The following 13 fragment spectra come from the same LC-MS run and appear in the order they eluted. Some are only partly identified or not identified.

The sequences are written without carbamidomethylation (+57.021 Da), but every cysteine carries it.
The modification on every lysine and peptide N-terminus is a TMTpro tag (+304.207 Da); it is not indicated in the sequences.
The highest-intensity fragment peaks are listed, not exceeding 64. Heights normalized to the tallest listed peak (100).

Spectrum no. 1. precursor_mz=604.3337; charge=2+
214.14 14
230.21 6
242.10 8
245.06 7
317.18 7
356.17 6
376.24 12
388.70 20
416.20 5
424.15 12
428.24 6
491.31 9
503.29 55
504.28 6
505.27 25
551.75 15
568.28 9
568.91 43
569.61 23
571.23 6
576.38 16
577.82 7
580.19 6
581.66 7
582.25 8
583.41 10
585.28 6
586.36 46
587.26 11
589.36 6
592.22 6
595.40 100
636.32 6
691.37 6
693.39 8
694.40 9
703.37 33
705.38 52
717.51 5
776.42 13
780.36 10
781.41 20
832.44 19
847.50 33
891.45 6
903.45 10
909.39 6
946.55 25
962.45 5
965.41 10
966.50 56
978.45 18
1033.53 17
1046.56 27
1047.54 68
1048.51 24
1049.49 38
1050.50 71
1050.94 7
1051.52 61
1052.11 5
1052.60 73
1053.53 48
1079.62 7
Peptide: AAEEAGTVR - 0.45 / AEAEAGTVR - 0.05
Explained peaks under the best match:
376.24 b1
503.29 y5
504.28 y5+i
576.38 b3
595.40 p-H2O^2
705.38 b4
776.42 b5
832.44 y8
1033.53 b8

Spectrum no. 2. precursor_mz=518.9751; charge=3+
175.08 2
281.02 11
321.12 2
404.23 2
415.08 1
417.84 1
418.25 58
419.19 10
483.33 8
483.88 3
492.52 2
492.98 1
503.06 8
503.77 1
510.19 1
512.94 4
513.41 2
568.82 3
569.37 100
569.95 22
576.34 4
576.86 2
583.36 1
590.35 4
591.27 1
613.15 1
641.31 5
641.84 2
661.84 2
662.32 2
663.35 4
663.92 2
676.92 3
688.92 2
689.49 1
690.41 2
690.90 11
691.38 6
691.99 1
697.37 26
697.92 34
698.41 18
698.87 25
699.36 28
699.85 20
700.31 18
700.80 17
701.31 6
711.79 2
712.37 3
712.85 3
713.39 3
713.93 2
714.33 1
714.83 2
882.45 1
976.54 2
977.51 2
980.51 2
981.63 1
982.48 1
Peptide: VKEGDSGVR - 0.90
Precursor error: +0.8 ppm
Matched intensity: 41%
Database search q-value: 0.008
Explained peaks:
175.08 y1
418.25 y4
419.19 y4+i
483.33 b3^2
503.06 b4-H2O^2
569.37 b5^2
576.34 y8^2
590.35 y6
591.27 y6+i
641.31 b7^2
690.90 b8^2

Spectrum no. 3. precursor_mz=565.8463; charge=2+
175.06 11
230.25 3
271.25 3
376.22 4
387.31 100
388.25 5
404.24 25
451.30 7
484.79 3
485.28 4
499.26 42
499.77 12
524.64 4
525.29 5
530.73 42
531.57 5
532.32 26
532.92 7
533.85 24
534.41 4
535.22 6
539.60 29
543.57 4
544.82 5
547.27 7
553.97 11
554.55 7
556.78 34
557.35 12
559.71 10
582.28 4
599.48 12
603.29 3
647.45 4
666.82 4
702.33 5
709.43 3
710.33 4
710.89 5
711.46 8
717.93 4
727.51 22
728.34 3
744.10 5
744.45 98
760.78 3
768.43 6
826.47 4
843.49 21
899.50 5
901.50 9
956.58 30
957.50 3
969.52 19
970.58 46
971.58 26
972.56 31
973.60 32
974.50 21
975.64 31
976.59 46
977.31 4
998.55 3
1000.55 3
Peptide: VQPDVLR - 0.65
Explained peaks:
175.06 y1
271.25 y2-NH3
376.22 a1
387.31 y3
388.25 y3+i
404.24 b1
485.28 y4-NH3
532.32 b2
556.78 p-H2O^2
582.28 y5-NH3
599.48 y5
709.43 y6-H2O
710.33 y6-NH3
727.51 y6
728.34 y6+i
744.45 b4
826.47 b5-NH3
843.49 b5
956.58 b6
957.50 b6+i

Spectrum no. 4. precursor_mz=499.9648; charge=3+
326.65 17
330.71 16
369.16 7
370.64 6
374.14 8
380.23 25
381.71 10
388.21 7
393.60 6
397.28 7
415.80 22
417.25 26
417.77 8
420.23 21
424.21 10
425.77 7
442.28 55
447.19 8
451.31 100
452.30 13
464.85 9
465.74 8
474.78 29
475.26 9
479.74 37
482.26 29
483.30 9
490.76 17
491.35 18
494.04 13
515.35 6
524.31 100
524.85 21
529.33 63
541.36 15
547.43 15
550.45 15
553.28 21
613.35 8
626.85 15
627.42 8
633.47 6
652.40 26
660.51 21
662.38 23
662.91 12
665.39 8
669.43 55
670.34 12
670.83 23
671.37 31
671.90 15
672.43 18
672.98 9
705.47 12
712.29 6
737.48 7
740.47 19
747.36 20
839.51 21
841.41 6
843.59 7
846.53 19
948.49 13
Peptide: unidentified

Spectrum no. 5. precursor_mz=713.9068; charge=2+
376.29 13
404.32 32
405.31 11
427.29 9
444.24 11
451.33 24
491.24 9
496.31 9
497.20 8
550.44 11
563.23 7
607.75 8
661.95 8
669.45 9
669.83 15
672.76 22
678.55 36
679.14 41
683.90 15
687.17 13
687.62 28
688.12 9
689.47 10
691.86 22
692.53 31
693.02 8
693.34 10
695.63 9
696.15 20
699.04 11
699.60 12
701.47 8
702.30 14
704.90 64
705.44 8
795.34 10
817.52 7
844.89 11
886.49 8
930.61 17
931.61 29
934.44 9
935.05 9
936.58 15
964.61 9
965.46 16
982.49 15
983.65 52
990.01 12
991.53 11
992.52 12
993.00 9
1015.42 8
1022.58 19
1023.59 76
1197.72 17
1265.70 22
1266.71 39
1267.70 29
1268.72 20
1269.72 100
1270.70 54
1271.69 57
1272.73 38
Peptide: no peptide assigned

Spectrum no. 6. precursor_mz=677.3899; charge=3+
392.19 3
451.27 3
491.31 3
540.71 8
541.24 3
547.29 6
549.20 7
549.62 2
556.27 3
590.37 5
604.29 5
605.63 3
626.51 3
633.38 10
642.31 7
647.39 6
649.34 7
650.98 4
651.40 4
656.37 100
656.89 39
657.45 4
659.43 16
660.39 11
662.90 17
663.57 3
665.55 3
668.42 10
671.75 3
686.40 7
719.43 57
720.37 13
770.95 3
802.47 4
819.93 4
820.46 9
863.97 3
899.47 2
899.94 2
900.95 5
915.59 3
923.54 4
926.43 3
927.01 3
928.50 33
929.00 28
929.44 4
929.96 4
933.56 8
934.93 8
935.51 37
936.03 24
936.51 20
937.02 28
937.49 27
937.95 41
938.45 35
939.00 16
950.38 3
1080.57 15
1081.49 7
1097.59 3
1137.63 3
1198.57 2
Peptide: SVIDTIPTGRPVSVER - 0.99
Precursor error: -0.7 ppm
Matched intensity: 38%
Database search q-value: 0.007
Explained peaks:
392.19 b1
491.31 b2
604.29 b3
656.37 y12^2
668.42 y6-H2O
686.40 y6
719.43 b4
720.37 b4+i
802.47 b5-H2O
819.93 y15^2
820.46 b5
863.97 b14^2
899.47 y8
915.59 b6-H2O
928.50 b15^2
933.56 b6
1080.57 y10-NH3
1081.49 y10-NH3+i
1097.59 y10

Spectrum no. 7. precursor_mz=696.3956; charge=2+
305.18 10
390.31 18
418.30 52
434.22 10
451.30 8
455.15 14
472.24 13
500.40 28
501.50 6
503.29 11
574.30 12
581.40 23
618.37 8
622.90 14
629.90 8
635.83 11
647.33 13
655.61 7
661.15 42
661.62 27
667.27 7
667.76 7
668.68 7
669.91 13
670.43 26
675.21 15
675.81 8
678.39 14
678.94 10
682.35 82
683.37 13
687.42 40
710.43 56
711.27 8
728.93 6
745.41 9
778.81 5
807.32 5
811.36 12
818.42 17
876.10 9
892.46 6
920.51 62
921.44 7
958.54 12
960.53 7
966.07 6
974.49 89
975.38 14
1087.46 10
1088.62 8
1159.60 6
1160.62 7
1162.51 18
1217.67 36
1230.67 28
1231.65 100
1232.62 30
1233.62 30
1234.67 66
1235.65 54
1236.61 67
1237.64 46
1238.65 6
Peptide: EALAEAASIGR - 0.55
Explained peaks:
434.22 b1
503.29 y5
574.30 y6
618.37 b3
687.42 p-H2O^2
818.42 b5
958.54 y10
960.53 b7
1160.62 b9
1217.67 b10

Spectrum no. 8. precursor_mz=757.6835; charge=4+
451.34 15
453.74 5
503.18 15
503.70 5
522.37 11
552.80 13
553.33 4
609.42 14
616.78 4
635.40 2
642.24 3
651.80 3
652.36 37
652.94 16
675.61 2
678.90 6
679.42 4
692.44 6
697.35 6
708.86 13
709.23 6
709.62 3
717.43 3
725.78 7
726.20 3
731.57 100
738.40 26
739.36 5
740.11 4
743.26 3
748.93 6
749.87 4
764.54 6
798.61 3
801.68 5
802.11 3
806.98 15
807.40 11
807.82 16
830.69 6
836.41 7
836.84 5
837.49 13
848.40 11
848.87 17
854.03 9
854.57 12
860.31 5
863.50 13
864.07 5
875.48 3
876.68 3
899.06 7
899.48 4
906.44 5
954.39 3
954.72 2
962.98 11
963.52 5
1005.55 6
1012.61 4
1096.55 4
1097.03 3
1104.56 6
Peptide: not identified

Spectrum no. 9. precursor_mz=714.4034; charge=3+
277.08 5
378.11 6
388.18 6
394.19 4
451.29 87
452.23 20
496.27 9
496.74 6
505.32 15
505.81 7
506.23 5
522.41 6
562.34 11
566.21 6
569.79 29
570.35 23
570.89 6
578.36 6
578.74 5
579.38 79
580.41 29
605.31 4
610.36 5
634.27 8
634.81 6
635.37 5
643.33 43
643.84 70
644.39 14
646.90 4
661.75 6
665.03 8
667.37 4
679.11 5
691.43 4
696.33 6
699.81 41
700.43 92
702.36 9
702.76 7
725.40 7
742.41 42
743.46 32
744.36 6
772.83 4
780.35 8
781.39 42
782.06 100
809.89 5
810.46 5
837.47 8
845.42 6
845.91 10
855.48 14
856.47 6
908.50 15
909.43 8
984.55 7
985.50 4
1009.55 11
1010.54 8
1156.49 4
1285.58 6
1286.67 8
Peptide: no confident match

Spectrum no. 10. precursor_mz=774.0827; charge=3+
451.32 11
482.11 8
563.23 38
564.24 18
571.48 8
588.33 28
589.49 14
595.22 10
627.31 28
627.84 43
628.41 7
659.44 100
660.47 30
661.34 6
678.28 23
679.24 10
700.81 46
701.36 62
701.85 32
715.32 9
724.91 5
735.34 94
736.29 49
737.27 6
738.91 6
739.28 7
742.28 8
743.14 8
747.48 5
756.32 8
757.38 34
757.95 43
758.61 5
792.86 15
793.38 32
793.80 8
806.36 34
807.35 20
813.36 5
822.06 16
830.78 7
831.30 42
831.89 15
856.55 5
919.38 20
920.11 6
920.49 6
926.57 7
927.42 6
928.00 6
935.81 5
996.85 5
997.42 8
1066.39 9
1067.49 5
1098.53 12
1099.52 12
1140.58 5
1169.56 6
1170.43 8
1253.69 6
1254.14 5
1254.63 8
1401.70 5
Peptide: unassigned

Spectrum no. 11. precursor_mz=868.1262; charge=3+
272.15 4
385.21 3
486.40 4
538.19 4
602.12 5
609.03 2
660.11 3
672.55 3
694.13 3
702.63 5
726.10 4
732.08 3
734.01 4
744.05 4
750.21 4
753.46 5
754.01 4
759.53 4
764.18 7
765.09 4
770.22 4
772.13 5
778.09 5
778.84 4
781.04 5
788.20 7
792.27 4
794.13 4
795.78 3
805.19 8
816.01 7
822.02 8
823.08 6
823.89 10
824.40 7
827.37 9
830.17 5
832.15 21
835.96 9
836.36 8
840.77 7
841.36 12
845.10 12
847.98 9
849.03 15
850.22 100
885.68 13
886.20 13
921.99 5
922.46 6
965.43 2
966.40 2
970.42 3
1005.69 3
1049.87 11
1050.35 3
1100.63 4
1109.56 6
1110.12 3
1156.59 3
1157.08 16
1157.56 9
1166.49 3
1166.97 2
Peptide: unassigned

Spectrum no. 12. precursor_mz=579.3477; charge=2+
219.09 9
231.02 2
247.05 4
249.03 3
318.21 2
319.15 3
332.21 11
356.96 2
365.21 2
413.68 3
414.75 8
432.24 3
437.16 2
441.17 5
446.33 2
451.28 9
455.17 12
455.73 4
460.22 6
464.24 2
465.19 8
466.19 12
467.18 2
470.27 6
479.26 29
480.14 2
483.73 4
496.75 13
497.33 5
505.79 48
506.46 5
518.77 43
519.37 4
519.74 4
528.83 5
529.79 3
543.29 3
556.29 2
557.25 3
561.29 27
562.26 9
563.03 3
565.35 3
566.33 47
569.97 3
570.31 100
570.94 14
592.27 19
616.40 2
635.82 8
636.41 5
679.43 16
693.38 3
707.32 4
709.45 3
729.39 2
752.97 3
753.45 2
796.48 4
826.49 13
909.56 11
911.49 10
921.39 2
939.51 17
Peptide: unknown

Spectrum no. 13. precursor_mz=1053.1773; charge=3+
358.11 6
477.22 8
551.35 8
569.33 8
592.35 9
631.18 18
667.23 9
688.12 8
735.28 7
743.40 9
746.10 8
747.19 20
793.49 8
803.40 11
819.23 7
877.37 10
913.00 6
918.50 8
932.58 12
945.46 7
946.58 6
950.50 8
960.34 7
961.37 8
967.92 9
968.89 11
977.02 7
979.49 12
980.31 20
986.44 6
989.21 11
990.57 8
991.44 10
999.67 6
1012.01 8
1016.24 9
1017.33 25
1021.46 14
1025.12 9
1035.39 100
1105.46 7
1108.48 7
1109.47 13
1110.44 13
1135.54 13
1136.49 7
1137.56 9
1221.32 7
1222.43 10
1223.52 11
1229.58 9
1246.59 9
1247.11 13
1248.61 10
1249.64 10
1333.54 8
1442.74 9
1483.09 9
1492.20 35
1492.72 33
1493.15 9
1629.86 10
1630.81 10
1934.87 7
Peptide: unknown

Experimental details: Species: Streptomyces formicae. Recorded for this sample: material: whole-cell biomass; medium: SFM agar; time: 5 days growth. Digested with trypsin. Instrument and fragmentation method: Orbitrap Eclipse, CID. Low-resolution MS/MS; allow 0.5 m/z on fragment masses.